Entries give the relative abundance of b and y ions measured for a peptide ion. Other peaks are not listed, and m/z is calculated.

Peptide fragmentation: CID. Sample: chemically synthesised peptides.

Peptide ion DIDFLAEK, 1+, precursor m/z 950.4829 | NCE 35
276.155 2 y2
344.145 18 b3
347.193 26 y3
460.277 23 y4
491.214 37 b4
604.298 31 b5
607.345 100 y5
675.335 45 b6
722.372 29 y6
804.377 35 b7
835.456 52 y7

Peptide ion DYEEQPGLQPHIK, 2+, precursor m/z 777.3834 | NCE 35
260.197 1 y2
279.098 6 b2
397.256 2 y3
408.140 9 b3
445.266 2 y8 2+
494.309 30 y4
509.296 2 y9 2+
537.183 12 b4
573.817 2 y10 2+
622.367 8 y5
638.338 4 y11 2+
665.241 12 b5
704.331 3 b12 2+
719.870 11 y12 2+
735.451 3 y6
762.294 3 b6
792.473 4 y7
819.316 1 b7
889.525 100 y8
932.400 8 b8
1017.584 7 y9
1060.458 13 b9
1146.627 5 y10
1157.511 1 b10
1275.669 1 y11
1294.570 2 b11
1407.654 6 b12

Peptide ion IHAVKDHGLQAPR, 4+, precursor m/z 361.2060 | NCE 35
126.079 1 b2 2+
136.589 6 y2 2+
172.108 3 y3 2+
175.119 12 y1
211.132 2 b4 2+
222.131 1 b6 3+
236.137 8 y4 2+
251.150 25 b2
260.149 1 y7 3+
267.817 3 b7 3+
272.172 100 y2
275.179 2 b5 2+
286.824 5 b8 3+
292.679 3 y5 2+
298.491 2 y8 3+
321.190 3 y6 2+
322.187 13 b3
324.519 53 b9 3+
332.692 5 b6 2+
341.189 5 y9 3+
343.209 91 y3
367.205 14 b10 3+
374.212 3 y10 3+
389.720 6 y7 2+
390.884 22 b11 3+
397.891 28 y11 3+
401.222 12 b7 2+
421.256 19 b4
423.235 5 b12 3+
429.733 32 b8 2+
443.578 99 y12 3+
447.233 11 y8 2+
471.267 53 y4
486.275 30 b9 2+
511.281 3 y9 2+
549.351 2 b5
550.304 42 b10 2+
560.815 2 y10 2+
584.352 1 y5
585.823 5 b11 2+
596.333 1 y11 2+
634.349 2 b12 2+
641.373 1 y6
664.378 1 b6
778.432 1 y7
801.437 1 b7
858.458 1 b8
893.459 1 y8
1021.554 1 y9

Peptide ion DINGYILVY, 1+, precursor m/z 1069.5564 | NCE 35
343.161 1 b3
394.234 1 y3
400.183 1 b4
507.318 1 y4
563.246 4 b5
670.381 1 y5
676.330 13 b6
727.403 1 y6
789.414 32 b7
841.445 2 y7
888.483 100 b8
954.529 1 y8

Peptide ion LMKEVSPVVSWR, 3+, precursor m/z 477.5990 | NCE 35
175.119 1 y1
181.103 1 y2 2+
187.117 1 b3 2+
224.619 1 y3 2+
245.132 5 b2
274.153 15 y4 2+
301.173 1 b5 2+
344.689 7 b6 2+
361.198 11 y2
372.214 100 y6 2+
373.227 5 b3
393.215 35 b7 2+
415.730 10 y7 2+
442.749 54 b8 2+
448.230 46 y3
492.283 12 b9 2+
502.269 1 b4
535.799 4 b10 2+
547.299 86 y4
593.833 30 y10 2+
601.338 8 b5
628.839 1 b11 2+
646.367 10 y5
659.353 9 y11 2+
688.370 39 b6
743.420 9 y6
785.423 2 b7
830.452 1 y7
884.491 17 b8
929.520 1 y8
983.559 1 b9
1058.563 1 y9

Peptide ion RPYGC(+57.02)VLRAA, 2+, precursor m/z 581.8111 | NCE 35
254.161 3 b2
265.176 1 y5 2+
317.193 3 y3
345.192 1 y6 2+
367.176 3 b6 2+
417.224 1 b3
423.718 4 b7 2+
430.277 5 y4
455.234 1 y8 2+
474.246 6 b4
501.769 34 b8 2+
503.761 7 y9 2+
529.346 6 y5
537.287 100 b9 2+
634.277 2 b5
689.376 1 y6
733.345 6 b6
746.398 8 y7
846.429 14 b7
909.461 2 y8
1002.530 2 b8
1006.514 13 y9
1073.567 1 b9

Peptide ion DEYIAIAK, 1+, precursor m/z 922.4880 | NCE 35
331.234 12 y3
402.271 22 y4
408.140 32 b3
515.355 7 y5
521.224 29 b4
592.261 100 b5
678.419 22 y6
705.345 37 b6
776.383 16 b7
807.461 23 y7

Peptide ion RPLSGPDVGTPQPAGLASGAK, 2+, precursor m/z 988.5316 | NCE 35
275.171 1 y3
362.203 9 y4
367.245 1 b3
433.241 10 y5
450.251 1 y10 2+
454.277 2 b4
498.777 1 y11 2+
511.299 2 b5
539.288 1 b11 2+
546.325 4 y6
549.301 1 y12 2+
577.812 1 y13 2+
603.317 13 b12 2+
603.346 13 y7
608.352 3 b6
627.346 1 y14 2+
651.844 4 b13 2+
674.383 3 y8
684.859 2 y15 2+
687.362 2 b14 2+
715.873 4 b15 2+
723.378 100 b7
733.386 1 y16 2+
771.436 59 y9
772.415 20 b16 2+
805.413 2 y18 2+
807.934 5 b17 2+
822.447 15 b8
851.450 4 b18 2+
879.468 8 b9
879.960 8 b19 2+
899.495 2 y10
910.481 4 y20 2+
915.479 12 b20 2+
980.516 16 b10
996.547 13 y11
1077.569 1 b11
1097.595 4 y12
1154.616 12 y13
1205.627 61 b12
1253.685 71 y14
1302.680 1 b13
1368.712 1 y15
1373.717 14 b14
1430.739 6 b15
1465.765 2 y16
1522.786 3 y17
1543.823 12 b16
1609.818 4 y18
1614.860 13 b17
1701.892 5 b18
1722.902 6 y19
1758.913 2 b19
1819.955 1 y20
1829.950 2 b20

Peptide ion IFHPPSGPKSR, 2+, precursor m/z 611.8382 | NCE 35
175.119 1 y1
261.160 1 b2
262.151 1 y2
316.180 1 y6 2+
340.182 1 b6 2+
364.706 2 y7 2+
368.692 1 b7 2+
390.246 2 y3
398.219 47 b3
413.233 34 y8 2+
417.219 1 b8 2+
481.762 44 y9 2+
487.299 1 y4
495.271 1 b4
544.320 2 y5
555.296 4 y10 2+
592.324 1 b5
631.352 2 y6
679.356 1 b6
728.405 11 y7
736.378 1 b7
825.458 100 y8
833.430 1 b8
961.525 1 b9
962.517 3 y9
1048.557 1 b10
1109.585 1 y10

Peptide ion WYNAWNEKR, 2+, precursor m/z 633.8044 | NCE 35
273.653 1 y4 2+
303.214 32 y2
350.150 18 b2
366.693 2 y5 2+
402.212 3 y6 2+
432.257 6 y3
459.233 30 y7 2+
464.193 15 b3
535.230 15 b4
540.765 37 y8 2+
546.299 32 y4
721.309 4 b5
732.379 53 y5
803.416 45 y6
835.352 1 b6
917.459 100 y7
964.395 17 b7
1080.522 8 y8
1092.490 9 b8